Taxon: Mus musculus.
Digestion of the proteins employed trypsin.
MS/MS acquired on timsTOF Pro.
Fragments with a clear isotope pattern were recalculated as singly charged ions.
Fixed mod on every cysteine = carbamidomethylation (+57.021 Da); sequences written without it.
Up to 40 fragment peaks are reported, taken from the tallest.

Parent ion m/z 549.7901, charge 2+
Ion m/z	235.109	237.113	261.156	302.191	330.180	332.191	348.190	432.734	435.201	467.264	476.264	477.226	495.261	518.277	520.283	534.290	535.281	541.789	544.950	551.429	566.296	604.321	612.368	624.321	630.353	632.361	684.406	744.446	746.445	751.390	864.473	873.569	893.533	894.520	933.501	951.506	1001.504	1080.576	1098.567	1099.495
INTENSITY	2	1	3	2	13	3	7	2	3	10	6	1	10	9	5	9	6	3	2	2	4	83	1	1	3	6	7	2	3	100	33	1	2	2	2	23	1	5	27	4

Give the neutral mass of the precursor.
Multiplying (m/z − 1.00728) by 2 gives a neutral mass of 1097.566 Da.

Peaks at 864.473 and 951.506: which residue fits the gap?
A residue mass of 87.032, that of serine (S), matches the observed gap of 87.033.

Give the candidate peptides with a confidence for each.
- FSLFAGGMLR (very high)

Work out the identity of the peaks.
ion	m/z
b2	235.109
b3-H2O	330.180
b3	348.190
a4	467.264
y4	476.264
b4	495.261
b5	566.296
y6	604.321
y7	751.390
y8	864.473
y9-H2O	933.501
y9	951.506
precursor	1098.567

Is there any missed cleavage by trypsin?
It has none.

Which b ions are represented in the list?
b2, b3, b4 and b5.

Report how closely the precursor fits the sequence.
By calculation the m/z is 549.7919, which means an error of -3.2 ppm.